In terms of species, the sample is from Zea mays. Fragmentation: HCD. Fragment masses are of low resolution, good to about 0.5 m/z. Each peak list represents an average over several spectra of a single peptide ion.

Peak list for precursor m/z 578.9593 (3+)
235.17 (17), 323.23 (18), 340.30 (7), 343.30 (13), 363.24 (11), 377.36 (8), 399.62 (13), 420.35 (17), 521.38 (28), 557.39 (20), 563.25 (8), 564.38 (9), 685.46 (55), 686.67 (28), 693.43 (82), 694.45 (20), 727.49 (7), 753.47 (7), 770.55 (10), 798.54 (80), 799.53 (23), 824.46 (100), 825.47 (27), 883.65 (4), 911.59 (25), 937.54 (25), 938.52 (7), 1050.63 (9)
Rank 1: GAPHPPQLLMGDTWSK
Reliability: secure
Molecular formula: C78H119N21O22S
Theoretical neutral mass: 1733.8559 Da
Cleavages seen: 8 of 15
Order not fixed by the main ion series: G1-H4, G11-D12, W14-K16
Annotated peaks:
mz,ion
824.46,y7
693.43,y6
798.54,b8
685.46,b7
521.38,y4
825.47,y7 13C
911.59,b9
937.54,y8
799.53,b8 13C
694.45,y6 13C
557.39,b6
420.35,y3
343.30,b7(2+)
399.62,b8(2+)
363.24,b4
770.55,a8
1050.63,y9
938.52,y8 13C
883.65,a9